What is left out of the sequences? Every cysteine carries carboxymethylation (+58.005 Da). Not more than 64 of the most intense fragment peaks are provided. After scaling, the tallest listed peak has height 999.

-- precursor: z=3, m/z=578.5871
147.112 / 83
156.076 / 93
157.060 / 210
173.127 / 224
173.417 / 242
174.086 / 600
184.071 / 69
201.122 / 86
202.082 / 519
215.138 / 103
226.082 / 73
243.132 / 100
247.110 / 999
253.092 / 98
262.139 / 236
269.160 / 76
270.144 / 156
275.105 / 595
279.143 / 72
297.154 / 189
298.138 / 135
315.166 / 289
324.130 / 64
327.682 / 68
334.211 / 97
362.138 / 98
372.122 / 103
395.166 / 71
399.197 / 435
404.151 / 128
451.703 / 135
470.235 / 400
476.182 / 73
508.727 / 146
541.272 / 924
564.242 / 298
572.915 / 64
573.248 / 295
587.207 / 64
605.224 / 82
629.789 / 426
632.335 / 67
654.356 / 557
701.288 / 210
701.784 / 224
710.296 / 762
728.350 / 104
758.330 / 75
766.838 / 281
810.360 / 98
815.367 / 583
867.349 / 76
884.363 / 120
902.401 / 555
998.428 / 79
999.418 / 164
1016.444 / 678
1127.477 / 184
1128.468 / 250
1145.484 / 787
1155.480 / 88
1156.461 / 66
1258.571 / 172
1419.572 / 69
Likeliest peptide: NSLCIENSCIAAHDK - 99%
Chemical formula: C69H112N20O28S2 | Calculated mass: 1732.7396 Da | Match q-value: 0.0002 | Protein: Transforming growth factor-beta-induced protein ig-h3 (TGFBI, Q15582) | Order taken from the database: none
Assignments: 247.110 is internal LC-CO, 541.272 is y5, 1145.484 is y10, 710.296 is y12 2+, 1016.444 is y9, 174.086 is a2, 275.105 is internal LC, 815.367 is y7, 654.356 is y6, 902.401 is y8, 202.082 is b2, 399.197 is y3, 629.789 is y11 2+, 470.235 is y4, 564.242 is y10-H2O 2+, 573.248 is y10 2+, 315.166 is b3, 766.838 is y13 2+, 1128.468 is y10-NH3, 262.139 is y2, 173.127 is internal SL-CO, 701.784 is y12-NH3 2+, 297.154 is b3-H2O, 1127.477 is y10-H2O, 1258.571 is y11, 999.418 is y9-NH3, 508.727 is y9 2+, 298.138 is b3-NH3, 451.703 is y8 2+, 215.138 is internal IE-CO, 243.132 is internal IE, 362.138 is internal SLC, 810.360 is y14 2+, 253.092 is internal HD, 201.122 is internal SL, 147.112 is y1, 998.428 is y9-H2O, 758.330 is y13-NH3 2+, 476.182 is b4, 395.166 is internal AAHD, 1419.572 is y12, 184.071 is b2-H2O, 327.682 is y6 2+, 572.915 is parent-NH3 3+, 324.130 is internal AHD

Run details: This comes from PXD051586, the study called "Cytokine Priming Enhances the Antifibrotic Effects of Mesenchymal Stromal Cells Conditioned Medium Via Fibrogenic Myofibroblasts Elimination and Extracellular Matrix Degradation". The sample under study is from Homo sapiens. Sample details: strain: adipose-derived mesenchymal stromal cells; material: conditioned medium; treatment: none (resting); extract: proteins retained on 3 kDa filter. Peptides were produced with trypsin as the protease. The experiment used Orbitrap Fusion as its mass spectrometer.